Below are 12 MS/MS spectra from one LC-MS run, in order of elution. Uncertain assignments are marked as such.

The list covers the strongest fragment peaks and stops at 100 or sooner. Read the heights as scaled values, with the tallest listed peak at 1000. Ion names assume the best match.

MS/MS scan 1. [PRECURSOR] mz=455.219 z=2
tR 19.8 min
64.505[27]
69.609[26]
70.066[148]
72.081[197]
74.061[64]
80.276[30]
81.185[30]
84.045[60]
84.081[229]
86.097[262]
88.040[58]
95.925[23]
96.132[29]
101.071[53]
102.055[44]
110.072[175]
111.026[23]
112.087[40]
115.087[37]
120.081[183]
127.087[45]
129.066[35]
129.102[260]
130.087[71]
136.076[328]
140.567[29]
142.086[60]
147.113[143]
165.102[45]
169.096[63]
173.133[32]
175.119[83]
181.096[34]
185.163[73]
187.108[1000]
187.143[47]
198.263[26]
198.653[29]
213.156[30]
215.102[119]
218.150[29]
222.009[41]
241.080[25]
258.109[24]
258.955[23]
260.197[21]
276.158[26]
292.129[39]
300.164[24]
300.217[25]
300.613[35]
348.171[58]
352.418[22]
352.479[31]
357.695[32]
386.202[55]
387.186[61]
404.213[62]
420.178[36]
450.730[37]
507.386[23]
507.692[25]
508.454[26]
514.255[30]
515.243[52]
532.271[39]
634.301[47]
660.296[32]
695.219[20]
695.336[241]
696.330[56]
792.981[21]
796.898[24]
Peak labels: 72.08 (immonium V), 84.05 (immonium E-H2O), 84.08 (immonium K-NH3), 88.04 (a1), 101.07 (immonium Q), 102.06 (immonium E), 129.10 (y1-H2O), 130.09 (y1-NH3), 136.08 (immonium Y), 147.11 (y1), 187.11 (a2), 215.10 (b2), 258.11 (QE internal), 276.16 (y2), 292.13 (YQ internal), 348.17 (y5++), 386.20 (y3-H2O), 387.19 (y3-NH3), 404.21 (y3), 515.24 (y4-NH3), 532.27 (y4), 695.34 (y5)
Match: DVYQQEK 99%
Explained intensity: 57%
Bond coverage: 5 of 6
Order not fixed by the main ion series: D1-V2

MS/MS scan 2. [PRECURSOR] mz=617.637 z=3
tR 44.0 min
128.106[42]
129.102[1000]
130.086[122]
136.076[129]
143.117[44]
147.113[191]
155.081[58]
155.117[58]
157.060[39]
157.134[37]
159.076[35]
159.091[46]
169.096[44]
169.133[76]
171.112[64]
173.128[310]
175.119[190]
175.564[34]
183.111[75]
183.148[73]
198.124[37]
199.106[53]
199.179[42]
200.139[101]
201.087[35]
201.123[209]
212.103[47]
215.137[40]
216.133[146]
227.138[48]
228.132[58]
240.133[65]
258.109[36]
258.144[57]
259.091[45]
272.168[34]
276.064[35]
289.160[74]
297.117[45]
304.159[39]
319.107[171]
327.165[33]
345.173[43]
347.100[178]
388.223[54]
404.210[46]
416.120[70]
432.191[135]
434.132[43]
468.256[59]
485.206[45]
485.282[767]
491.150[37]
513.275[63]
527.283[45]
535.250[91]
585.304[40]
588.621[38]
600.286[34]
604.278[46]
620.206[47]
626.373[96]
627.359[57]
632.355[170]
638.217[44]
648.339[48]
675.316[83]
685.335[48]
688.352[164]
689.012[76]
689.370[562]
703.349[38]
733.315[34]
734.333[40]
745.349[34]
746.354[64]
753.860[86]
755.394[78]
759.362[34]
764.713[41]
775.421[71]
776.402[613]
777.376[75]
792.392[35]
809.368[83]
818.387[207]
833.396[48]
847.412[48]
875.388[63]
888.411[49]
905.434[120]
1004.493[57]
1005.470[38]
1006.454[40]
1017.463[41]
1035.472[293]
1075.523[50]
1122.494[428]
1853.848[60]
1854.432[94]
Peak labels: 129.10 (y1-H2O), 130.09 (y1-NH3), 147.11 (y1), 198.12 (b2-H2O), 199.11 (b2-NH3), 216.13 (b2), 258.14 (y2-H2O), 327.17 (b3-H2O), 345.17 (b3), 404.21 (y3), 535.25 (y4), 588.62 (y15+++), 648.34 (y5), 745.35 (y13-NH3++), 753.86 (y13++), 759.36 (y6-H2O), 777.38 (y6), 809.37 (y14-H2O++), 818.39 (y14++), 847.41 (b8), 888.41 (y7-NH3), 905.43 (y7), 1004.49 (y8), 1075.52 (y9)
Match: SKEEACKAVQEIMQEK 99%
Explained intensity: 27%
Bond coverage: 11 of 15
Order not fixed by the main ion series: E4-K7, Q14-E15

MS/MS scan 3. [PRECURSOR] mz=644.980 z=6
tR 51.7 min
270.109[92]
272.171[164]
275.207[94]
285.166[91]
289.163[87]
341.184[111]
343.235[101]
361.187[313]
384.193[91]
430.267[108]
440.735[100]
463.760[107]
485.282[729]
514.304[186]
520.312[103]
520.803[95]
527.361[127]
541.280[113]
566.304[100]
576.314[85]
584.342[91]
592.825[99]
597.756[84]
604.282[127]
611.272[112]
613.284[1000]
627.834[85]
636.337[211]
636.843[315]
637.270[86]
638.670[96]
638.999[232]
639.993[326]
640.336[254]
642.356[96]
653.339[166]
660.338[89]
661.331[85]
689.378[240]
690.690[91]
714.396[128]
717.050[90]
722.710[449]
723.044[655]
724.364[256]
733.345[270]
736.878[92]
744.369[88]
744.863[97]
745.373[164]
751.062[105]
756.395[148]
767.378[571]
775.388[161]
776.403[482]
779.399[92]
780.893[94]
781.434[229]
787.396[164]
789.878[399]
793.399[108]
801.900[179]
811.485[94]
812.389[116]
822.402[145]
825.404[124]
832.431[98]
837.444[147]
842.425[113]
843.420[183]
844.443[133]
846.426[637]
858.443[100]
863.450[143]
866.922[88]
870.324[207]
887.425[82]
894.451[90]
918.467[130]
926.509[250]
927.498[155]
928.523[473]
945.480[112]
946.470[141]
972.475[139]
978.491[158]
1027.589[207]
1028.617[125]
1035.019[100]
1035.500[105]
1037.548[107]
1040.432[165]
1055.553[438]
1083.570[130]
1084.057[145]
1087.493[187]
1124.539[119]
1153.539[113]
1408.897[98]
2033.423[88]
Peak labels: 275.21 (y2), 463.76 (y7++), 520.31 (y8++), 722.71 (y19+++), 723.04 (y19+++ isotope), 756.40 (y20+++), 926.51 (y7), 978.49 (y17++), 1035.02 (y18++), 1040.43 (b10), 1083.57 (y19++)
Match: AVTDTHENGDLGTASETPLDDGASKLDDLHTLYHKK 60%; else another sequence or form 40%
Likely co-fragmented peptide: RGAPPSSNIEDFHGLLPK/3 at m/z 645.67, with 285.17 (b3), 566.30 (b6), 653.34 (b7), 767.38 (b8), 811.49 (y7), 1055.55 (y9)

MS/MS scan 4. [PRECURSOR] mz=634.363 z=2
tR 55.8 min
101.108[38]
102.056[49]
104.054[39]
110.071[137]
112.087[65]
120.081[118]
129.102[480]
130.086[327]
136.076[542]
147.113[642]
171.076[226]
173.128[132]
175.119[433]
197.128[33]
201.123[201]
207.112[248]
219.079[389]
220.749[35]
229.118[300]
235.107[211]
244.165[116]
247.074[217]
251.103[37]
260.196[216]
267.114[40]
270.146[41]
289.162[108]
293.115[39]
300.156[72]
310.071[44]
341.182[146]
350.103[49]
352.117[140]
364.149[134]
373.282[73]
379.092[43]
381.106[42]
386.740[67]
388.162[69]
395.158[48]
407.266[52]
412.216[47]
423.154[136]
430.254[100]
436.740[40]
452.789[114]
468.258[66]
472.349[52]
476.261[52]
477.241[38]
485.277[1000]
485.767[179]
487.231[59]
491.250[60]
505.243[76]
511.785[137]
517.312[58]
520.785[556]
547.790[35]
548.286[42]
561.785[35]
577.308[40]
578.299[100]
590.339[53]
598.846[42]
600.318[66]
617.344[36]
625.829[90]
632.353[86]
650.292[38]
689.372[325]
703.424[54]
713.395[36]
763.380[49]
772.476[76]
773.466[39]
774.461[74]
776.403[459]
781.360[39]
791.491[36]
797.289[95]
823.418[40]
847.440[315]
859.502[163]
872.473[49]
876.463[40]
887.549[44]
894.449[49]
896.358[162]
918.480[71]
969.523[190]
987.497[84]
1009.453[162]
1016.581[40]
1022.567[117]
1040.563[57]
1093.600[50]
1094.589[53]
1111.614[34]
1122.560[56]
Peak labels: 102.06 (immonium E), 112.09 (immonium R-NH3), 136.08 (immonium Y), 175.12 (y1), 207.11 (a2), 235.11 (b2), 364.15 (b3), 452.79 (y7++), 477.24 (b4), 517.31 (y8++), 590.34 (y4-NH3), 598.85 (y9++), 703.42 (y5-NH3), 774.46 (y6-NH3), 791.49 (y6), 887.55 (y7-NH3), 1016.58 (y8-NH3), 1093.60 (b9)
Match: AYELALYLRR 99%
Explained intensity: 18%
Bond coverage: 5 of 9
Order not fixed by the main ion series: A5-R9
Likely co-fragmented peptide: DMYSHYVLLK/2 at m/z 634.82, with 147.11 (y1), 247.07 (b2), 260.20 (y2), 373.28 (y3), 472.35 (y4), 772.48 (y6), 797.29 (b6), 859.50 (y7), 896.36 (b7), 1022.57 (y8)

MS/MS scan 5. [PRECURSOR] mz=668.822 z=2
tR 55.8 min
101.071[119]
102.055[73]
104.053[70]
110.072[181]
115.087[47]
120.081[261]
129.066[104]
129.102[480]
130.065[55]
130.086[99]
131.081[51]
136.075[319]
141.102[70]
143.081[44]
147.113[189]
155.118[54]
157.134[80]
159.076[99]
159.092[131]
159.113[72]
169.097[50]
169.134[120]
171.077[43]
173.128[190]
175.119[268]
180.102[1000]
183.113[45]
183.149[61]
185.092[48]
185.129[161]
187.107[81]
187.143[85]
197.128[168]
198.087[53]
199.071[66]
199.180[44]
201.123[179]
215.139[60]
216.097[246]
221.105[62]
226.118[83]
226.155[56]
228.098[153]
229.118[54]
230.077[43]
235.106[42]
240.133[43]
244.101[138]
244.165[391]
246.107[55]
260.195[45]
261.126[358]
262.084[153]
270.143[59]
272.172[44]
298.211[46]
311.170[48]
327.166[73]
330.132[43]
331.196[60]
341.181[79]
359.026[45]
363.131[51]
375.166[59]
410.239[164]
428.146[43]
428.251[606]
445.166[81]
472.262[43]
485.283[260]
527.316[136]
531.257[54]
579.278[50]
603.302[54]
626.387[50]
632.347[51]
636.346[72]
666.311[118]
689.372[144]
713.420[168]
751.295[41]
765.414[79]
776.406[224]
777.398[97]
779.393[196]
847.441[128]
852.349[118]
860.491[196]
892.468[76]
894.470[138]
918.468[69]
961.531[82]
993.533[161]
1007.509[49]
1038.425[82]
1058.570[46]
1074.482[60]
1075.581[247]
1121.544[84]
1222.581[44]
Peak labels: 102.06 (immonium E), 129.10 (y1-H2O), 130.09 (y1-NH3), 147.11 (y1), 198.09 (b2-H2O), 199.07 (b2-NH3), 216.10 (b2), 260.20 (y2), 445.17 (b4), 579.28 (y5), 666.31 (y6), 779.39 (y7), 892.47 (y8), 1007.51 (y9), 1121.54 (y10)
Match: TNNDILSSCEIK 90%
Explained intensity: 16%
Bond coverage: 8 of 11
Order not fixed by the main ion series: T1-N2, S8-E10
Likely co-fragmented peptide: IM[Oxidation]NTFSVVPSPK/2 at m/z 668.35, with 244.17 (y2), 261.13 (b2), 331.20 (y3), 375.17 (b3), 428.25 (y4), 527.32 (y5), 626.39 (y6), 713.42 (y7), 961.53 (y9), 1075.58 (y10)

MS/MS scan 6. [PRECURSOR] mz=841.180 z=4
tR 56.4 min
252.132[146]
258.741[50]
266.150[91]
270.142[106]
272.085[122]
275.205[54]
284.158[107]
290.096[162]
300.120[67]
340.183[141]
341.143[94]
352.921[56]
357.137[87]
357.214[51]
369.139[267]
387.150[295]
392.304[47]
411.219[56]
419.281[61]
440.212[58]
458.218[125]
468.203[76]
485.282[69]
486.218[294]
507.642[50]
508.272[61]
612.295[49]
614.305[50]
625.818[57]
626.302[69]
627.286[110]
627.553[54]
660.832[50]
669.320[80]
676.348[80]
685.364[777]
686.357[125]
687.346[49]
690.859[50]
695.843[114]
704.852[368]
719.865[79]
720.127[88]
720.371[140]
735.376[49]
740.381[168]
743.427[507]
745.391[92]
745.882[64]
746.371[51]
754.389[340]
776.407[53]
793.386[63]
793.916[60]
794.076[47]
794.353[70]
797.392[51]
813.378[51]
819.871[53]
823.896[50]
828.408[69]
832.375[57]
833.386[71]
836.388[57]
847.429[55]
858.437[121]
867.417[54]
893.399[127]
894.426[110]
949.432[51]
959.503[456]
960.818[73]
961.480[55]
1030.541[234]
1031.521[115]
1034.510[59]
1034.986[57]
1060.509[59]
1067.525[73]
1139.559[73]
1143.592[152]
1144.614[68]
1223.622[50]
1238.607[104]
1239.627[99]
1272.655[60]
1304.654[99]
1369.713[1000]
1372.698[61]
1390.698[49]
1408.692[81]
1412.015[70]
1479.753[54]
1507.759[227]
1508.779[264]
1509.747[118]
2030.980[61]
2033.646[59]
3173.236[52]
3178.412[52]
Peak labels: 252.13 (PTA-H2O internal), 266.15 (SPV-H2O internal), 270.14 (PTA internal), 272.09 (b3-H2O), 275.21 (y2), 284.16 (SPV internal), 290.10 (b3), 300.12 (DSP internal), 340.18 (PEL internal), 369.14 (b4-H2O), 387.15 (b4), 411.22 (PELA internal), 468.20 (b5-H2O), 486.22 (b5), 676.35 (y12-H2O++), 685.36 (y12++), 743.43 (y6), 823.90 (b18-H2O++), 959.50 (y8), 1030.54 (y9), 1272.66 (y11), 1369.71 (y12), 1479.75 (b31++)
Match: SDSPVPTAPTSGGPKPSTASAVPELATDPELEKK 90%
Explained intensity: 44%
Bond coverage: 10 of 33
Order not fixed by the main ion series: S1-S3, P6-V22, E24-L25, T27-D28, P29-L31

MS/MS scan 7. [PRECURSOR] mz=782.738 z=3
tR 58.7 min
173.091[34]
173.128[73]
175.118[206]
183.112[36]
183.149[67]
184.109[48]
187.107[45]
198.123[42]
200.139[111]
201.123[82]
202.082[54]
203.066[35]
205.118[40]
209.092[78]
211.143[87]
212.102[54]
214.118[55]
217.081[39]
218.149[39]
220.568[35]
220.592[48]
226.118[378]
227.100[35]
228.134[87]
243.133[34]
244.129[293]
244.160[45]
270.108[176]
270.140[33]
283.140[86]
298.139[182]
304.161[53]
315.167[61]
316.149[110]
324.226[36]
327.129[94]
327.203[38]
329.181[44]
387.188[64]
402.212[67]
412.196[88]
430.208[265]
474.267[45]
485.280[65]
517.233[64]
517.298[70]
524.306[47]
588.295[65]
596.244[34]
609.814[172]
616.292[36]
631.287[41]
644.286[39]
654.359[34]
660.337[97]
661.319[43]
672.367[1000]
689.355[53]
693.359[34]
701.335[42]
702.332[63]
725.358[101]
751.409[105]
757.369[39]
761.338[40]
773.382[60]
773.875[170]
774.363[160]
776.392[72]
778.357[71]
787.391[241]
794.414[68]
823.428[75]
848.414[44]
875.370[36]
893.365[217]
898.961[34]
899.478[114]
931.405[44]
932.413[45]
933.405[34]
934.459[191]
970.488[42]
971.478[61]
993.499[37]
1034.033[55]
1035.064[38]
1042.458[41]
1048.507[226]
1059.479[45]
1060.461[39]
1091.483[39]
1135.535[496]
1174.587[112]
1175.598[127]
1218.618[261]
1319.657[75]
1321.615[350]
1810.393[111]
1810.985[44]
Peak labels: 203.07 (b2), 298.14 (b3-H2O), 316.15 (b3), 387.19 (b4), 517.30 (y5), 609.81 (y11++), 654.36 (y6), 660.34 (y12++), 701.34 (b7), 751.41 (y7), 823.43 (y15++), 993.50 (y9), 1218.62 (y11), 1319.66 (y12)
Match: DSLASNIVNLTPQNQPHPTATK 90%
Explained intensity: 14%
Bond coverage: 10 of 21
Order not fixed by the main ion series: D1-S2, S5-I7, V8-L10, P12-Q13, N14-Q15, P18-K22
Likely co-fragmented peptide: DKWSNFDPTGLER/2 at m/z 782.87, with 175.12 (y1), 244.13 (b2), 304.16 (y2), 430.21 (b3), 474.27 (y4), 672.37 (y6), 787.39 (y7), 934.46 (y8), 1048.51 (y9), 1091.48 (b9), 1135.54 (y10), 1321.62 (y11)

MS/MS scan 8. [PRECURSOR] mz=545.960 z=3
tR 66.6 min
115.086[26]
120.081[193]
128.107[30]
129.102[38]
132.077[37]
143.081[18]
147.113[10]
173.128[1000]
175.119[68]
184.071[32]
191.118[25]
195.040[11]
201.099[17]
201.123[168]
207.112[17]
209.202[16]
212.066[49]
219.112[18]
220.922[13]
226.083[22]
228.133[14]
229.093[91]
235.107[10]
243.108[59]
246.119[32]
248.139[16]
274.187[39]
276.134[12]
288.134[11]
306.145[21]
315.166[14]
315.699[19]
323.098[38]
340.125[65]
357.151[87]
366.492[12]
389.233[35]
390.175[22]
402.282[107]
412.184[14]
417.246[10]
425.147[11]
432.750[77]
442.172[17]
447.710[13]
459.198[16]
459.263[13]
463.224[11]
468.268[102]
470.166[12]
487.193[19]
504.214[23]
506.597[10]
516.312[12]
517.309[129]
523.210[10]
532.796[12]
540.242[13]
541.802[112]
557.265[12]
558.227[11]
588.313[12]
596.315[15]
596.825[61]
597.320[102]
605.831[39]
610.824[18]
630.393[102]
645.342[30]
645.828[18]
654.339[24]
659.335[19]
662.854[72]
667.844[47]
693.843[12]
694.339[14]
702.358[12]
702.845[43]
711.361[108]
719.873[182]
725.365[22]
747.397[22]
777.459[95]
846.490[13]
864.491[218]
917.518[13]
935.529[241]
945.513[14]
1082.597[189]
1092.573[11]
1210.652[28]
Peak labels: 115.09 (a2), 120.08 (immonium F), 129.10 (y1-H2O), 143.08 (b2), 147.11 (y1), 645.83 (b12++), 747.40 (y13++), 846.49 (y8)
Match: AAFEELEKALSTAQK 70%; else another sequence or form 30%
Likely co-fragmented peptide: SLNNQFASFIDKVR/3 at m/z 546.96, with 175.12 (y1), 201.12 (b2), 274.19 (y2), 315.17 (b3), 402.28 (y3), 517.31 (y4), 557.27 (b5), 630.39 (y5), 777.46 (y6), 864.49 (y7), 935.53 (y8), 1082.60 (y9), 1210.65 (y10)

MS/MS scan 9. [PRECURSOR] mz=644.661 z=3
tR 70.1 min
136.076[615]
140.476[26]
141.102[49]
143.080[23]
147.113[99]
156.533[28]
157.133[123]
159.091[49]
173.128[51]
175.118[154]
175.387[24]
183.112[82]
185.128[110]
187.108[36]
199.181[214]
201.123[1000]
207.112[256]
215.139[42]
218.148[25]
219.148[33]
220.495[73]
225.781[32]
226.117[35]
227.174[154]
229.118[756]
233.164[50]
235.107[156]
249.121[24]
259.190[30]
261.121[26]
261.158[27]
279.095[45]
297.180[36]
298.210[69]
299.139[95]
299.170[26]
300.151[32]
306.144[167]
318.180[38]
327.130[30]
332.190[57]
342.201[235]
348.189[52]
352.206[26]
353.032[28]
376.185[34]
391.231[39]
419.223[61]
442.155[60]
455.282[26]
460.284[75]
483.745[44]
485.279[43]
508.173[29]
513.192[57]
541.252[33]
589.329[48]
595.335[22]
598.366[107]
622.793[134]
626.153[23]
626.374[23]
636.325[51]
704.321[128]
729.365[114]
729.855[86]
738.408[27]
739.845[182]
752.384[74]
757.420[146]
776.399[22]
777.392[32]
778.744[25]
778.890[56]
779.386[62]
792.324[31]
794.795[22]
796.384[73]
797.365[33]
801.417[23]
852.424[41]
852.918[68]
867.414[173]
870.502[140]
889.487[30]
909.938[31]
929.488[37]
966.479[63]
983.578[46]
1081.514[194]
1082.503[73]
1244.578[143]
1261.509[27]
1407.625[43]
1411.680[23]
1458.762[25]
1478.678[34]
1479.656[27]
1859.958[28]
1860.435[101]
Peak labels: 136.08 (immonium Y), 175.12 (y1), 201.12 (a2), 229.12 (b2), 300.15 (GEL internal), 348.19 (a3), 376.19 (b3), 622.79 (b11-H2O++), 636.33 (y10++), 729.37 (y12++), 778.89 (y13++), 779.39 (y13++ isotope), 801.42 (y6), 852.42 (y14++), 909.94 (y15++), 929.49 (y7), 966.48 (precursor++), 1244.58 (b11-H2O)
Match: IDFVGELNDKMKGFYR 99%
Explained intensity: 39%
Bond coverage: 8 of 15
Order not fixed by the main ion series: G5-E6, L7-D9, M11-Y15

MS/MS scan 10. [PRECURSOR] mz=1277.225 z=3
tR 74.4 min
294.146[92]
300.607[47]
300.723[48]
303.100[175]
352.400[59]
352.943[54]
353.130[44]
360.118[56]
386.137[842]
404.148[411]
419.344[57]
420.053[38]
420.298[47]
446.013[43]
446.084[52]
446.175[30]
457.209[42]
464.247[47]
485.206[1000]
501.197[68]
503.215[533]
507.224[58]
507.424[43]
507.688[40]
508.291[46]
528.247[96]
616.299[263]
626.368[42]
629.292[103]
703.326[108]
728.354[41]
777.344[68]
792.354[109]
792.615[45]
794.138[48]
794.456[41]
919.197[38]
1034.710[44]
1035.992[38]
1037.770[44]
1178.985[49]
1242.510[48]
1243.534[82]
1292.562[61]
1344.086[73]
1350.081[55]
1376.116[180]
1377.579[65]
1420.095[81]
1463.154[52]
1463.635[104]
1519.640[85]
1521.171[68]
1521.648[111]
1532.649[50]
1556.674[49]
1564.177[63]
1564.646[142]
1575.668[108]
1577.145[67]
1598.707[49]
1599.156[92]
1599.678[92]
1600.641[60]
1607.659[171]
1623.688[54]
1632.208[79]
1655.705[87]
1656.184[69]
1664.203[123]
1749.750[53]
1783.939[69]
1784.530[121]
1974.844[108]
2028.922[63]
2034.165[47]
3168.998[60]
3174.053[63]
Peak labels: 294.15 (y2), 303.10 (b2), 386.14 (b3-H2O), 404.15 (b3), 464.25 (y4-CH4SO), 485.21 (b4-H2O), 503.22 (b4), 528.25 (y4), 616.30 (b5), 629.29 (y5), 703.33 (b6), 728.35 (y6-CH4SO), 792.35 (y6), 1242.51 (y21++), 1376.12 (y24++), 1463.15 (y26++), 1519.64 (b28++), 1564.18 (y28++), 1598.71 (y29-H2O++), 1599.16 (y29-NH3++), 1607.66 (y29++), 1655.71 (y30-NH3++), 1664.20 (y30++), 1749.75 (y15), 1974.84 (y17)
Match: [Acetyl]-METVISSDSSPAVENEHPQETPESNNSVYTSFM[Oxidation]K 90%
Explained intensity: 60%
Bond coverage: 14 of 33
Order not fixed by the main ion series: M1-E2, S7-D8, P11-V13, E14-H17, P18-Q19, E20-V28, S31-F32, M33-K34

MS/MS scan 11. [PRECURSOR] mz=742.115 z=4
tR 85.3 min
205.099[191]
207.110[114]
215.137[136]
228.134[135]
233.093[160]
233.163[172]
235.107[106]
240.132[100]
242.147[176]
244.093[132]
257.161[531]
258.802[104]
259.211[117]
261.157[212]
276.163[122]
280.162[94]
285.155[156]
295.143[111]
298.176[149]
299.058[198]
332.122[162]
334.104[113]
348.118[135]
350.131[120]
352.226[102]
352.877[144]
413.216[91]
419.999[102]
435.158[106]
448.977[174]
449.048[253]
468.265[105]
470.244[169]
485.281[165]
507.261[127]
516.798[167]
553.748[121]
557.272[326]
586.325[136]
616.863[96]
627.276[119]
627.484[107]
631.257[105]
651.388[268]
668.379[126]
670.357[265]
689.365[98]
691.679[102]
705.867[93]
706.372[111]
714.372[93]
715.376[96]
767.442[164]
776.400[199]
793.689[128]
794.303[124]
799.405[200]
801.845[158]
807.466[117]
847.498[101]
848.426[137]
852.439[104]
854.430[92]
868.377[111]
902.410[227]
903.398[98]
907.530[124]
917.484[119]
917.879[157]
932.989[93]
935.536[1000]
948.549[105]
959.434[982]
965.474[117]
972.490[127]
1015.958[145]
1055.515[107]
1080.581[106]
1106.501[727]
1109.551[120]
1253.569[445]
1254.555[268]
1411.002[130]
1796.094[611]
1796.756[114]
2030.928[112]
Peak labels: 228.13 (GGL internal), 257.16 (a4), 276.16 (y2), 280.16 (PVT-H2O internal), 285.16 (b4), 298.18 (PVT internal), 332.12 (DSF-H2O internal), 334.10 (MDS internal), 348.12 (TMD internal), 350.13 (DSF internal), 413.22 (y3), 468.27 (b11++), 470.24 (y4), 516.80 (b12++), 553.75 (y10++), 557.27 (y5), 616.86 (b14++), 627.28 (y11++), 668.38 (b8), 670.36 (y6), 767.44 (b9), 799.41 (y7), 801.85 (y14++), 848.43 (b18-NH3++), 902.41 (y8), 917.88 (y16++), 935.54 (b11), 959.43 (y9), 965.47 (y28+++), 1015.96 (y18++), 1106.50 (y10), 1253.57 (y11), 2030.93 (y18)
Match: AGGVGGLRVPAPVTMDSFFFGCELSGHTR 99%
Explained intensity: 51%
Bond coverage: 19 of 28
Order not fixed by the main ion series: G2-V4, G5-R8, P10-A11, D16-F18, T28-R29

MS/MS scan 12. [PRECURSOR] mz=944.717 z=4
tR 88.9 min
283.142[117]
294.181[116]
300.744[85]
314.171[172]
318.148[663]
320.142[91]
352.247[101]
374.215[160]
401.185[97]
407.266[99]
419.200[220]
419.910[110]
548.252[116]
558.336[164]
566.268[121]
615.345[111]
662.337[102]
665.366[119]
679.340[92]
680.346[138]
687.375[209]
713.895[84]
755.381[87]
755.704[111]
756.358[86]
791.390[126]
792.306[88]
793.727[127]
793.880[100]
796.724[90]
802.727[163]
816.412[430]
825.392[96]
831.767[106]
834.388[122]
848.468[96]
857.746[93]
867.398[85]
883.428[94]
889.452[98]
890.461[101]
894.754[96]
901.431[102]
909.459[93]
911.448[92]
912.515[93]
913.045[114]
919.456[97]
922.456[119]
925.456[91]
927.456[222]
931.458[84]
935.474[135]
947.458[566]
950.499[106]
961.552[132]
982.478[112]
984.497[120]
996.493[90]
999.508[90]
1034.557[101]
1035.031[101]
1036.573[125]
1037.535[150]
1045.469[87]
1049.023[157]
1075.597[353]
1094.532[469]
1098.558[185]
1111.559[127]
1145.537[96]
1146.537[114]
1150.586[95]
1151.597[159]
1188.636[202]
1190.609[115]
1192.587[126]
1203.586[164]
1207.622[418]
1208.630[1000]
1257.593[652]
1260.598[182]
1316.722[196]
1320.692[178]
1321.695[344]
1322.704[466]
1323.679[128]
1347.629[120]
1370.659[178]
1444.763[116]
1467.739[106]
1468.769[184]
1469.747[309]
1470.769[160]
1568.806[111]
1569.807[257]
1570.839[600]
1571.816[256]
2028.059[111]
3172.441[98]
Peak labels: 314.17 (ALE internal), 374.22 (y3), 558.34 (y5), 680.35 (b12-NH3++), 687.38 (y6), 755.38 (b19+++), 802.73 (b21+++), 816.41 (y7), 909.46 (b16-NH3++), 919.46 (y23+++), 947.46 (y8), 1094.53 (y9), 1203.59 (b21++), 1257.59 (y10), 1370.66 (y11)
Match: VIQHNALEDRSISDKQQWDAAIYFMEEALQAR 90%
Explained intensity: 22%
Bond coverage: 10 of 31
Order not fixed by the main ion series: V1-D9, R10-D19, A28-L29, Q30-R32

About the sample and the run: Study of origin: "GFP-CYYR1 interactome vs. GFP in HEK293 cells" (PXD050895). The specimen is from Homo sapiens. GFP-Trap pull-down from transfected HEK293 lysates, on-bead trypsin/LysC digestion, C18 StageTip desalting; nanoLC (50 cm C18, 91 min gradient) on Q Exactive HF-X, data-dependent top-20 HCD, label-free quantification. Sample details: strain: HEK293; material: cell lysate; extract: GFP-Trap affinity pull-down. The peptides result from digestion with trypsin. The peptide ions were fragmented by HCD; the mass spectrometer was Q Exactive HF-X.